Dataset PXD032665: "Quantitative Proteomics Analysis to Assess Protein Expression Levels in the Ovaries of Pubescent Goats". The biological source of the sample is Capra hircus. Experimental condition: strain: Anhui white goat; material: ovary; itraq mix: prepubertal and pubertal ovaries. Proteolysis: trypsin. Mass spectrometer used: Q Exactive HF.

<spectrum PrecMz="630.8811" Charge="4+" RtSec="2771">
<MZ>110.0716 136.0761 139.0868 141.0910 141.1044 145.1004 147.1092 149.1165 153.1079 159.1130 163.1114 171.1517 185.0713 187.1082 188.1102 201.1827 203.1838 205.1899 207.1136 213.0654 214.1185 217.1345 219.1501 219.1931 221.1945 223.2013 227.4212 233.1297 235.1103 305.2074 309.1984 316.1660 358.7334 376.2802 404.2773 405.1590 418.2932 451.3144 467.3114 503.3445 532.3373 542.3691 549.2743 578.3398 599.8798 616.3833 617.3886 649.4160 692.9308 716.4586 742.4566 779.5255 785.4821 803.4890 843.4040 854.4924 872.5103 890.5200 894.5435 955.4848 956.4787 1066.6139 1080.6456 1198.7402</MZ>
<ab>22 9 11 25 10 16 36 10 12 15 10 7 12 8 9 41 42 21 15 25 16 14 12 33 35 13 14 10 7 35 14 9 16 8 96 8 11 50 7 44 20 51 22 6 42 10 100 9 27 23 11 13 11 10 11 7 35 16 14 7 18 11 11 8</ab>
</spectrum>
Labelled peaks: 451.31 = y1 +K(itraq8), 542.37 = y4++ +SLK(itraq8), 1198.74 = y5 +N(deam), 599.88 = y5++, 649.42 = y6++ +V, 692.93 = y7++ +S, 742.46 = y8++ +V, 404.28 = b1 +(itraq8)-V, 503.34 = b2 +V, 617.39 = b3 +N, 716.46 = b4 +V, 803.49 = b5 +S, 890.52 = b6 +S, 785.48 = b5-H2O, 872.51 = b6-H2O, 376.28 = a1, 159.11 = int. VS-CO, 187.11 = int. VS, 214.12 = int. VN
Suggested sequence: (itraq8)-VVNVSSFVSVN(deam)SLK(itraq8)K(itraq8) - 99%
Elemental formula: C93[13C]21H194N27[15N]3O32
Precursor error: -5.5 ppm
Matched intensity: 45%
Bonds covered: 12 of 14
Organism: Capra hircus